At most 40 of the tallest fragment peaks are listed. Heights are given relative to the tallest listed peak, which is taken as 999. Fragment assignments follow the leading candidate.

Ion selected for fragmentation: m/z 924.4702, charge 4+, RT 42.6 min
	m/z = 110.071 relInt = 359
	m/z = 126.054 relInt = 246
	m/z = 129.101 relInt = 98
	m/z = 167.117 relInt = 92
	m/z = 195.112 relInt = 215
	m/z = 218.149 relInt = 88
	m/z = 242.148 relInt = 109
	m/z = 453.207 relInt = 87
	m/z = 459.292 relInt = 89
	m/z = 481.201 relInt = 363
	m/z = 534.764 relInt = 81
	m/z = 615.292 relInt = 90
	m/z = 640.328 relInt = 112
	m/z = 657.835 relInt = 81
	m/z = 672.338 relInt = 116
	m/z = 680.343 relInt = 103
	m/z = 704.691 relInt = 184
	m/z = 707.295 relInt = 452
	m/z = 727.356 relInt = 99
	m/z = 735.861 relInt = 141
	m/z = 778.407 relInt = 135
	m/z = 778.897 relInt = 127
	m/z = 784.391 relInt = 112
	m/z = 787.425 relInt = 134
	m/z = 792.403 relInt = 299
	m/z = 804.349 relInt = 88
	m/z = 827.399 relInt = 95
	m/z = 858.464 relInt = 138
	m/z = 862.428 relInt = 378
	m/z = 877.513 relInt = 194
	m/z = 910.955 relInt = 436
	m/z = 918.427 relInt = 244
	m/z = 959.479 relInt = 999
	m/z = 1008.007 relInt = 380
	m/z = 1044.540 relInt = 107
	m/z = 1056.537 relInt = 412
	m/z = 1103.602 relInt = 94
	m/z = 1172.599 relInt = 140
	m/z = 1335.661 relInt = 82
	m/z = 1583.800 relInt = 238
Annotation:
ion	m/z
y2 +AK	218.149
y4 +LQ	459.292
y7 +AQE	787.425
y8 +A	858.464
y9 +W	1044.540
y11 +GA	1172.599
y12 +Y	1335.661
y16++	862.428
y17++ +P	910.955
y18++ +P	959.479
y19++ +P	1008.007
y19+++	672.338
y20++ +P	1056.537
y20+++	704.691
b4	481.201
b6 +PE	707.295
b7 +P	804.349
b11++	615.292
b13++ +LQ	735.861
b14 +L	1583.800
b14++	792.403
y1-H2O	129.101
a4	453.207
int PP-CO	167.117
int PP	195.112
int LQ	242.148
Imm-H	110.071
Ranking: {"[Acetyl]-ATEHPEPPKAELQLPPPPPPGHYGAWAAQELQAK": "high, 99%"}
Formula: C170H252N44O49 | Calculated monoisotopic mass: 3693.8580 Da | Precursor error: -1.7 ppm | Matched intensity: 79% | Cleavages seen: 17 of 33 | Species: Homo sapiens | Precursor neutral mass: 3693.852 Da

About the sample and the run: This one is from Homo sapiens. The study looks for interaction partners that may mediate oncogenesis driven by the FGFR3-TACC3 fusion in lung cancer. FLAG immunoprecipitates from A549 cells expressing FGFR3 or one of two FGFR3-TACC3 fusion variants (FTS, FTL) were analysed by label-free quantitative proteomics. Sample conditions: strain: A549; material: cell lysate immunoprecipitate; extract: anti-FLAG immunoprecipitation. Enzyme used for proteolysis: trypsin. The measurements used Orbitrap Exploris 480 as the mass spectrometer and HCD for fragmentation.